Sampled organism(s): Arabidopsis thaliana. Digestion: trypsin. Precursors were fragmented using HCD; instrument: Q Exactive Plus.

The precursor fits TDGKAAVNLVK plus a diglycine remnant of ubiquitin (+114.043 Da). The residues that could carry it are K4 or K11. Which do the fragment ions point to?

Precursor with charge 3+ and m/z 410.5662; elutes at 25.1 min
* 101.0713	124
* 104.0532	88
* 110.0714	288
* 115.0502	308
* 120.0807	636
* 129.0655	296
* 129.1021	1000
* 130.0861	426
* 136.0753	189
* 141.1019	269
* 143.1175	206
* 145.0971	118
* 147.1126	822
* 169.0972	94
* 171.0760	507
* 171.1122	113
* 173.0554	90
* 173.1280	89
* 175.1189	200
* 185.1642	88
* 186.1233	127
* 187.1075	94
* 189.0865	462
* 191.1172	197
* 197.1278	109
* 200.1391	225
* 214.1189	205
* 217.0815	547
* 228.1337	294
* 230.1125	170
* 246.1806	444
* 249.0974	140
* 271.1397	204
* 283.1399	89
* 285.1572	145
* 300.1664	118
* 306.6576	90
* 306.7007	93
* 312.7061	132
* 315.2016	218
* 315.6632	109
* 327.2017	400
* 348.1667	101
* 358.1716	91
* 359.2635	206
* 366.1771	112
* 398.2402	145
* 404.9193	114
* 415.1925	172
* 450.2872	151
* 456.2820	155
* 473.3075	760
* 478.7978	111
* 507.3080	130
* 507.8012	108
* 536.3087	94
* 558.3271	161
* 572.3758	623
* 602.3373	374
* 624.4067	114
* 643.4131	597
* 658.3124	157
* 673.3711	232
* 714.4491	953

K4 is the site: TDGK(gg)AAVNLVK. Localization to K4 is in line with y1 at 147.1126, y5 at 572.3758 and y7 at 714.4491; localization to K11 is not.

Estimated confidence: 99%
Labelled peaks: 129.10 = y1-H2O | 130.09 = y1-NH3 | 147.11 = y1 | 189.09 = a2 | 217.08 = b2 | 246.18 = y2 | 285.16 = internal-AVN | 327.20 = internal-VNL | 359.26 = y3 | 398.24 = internal-AVNL | 415.19 = internal-DGK(gg) | 456.28 = y4-NH3 | 473.31 = y4 | 478.80 = y8 2+ | 507.31 = y9 2+ | 572.38 = y5 | 643.41 = y6 | 658.31 = b6 | 714.45 = y7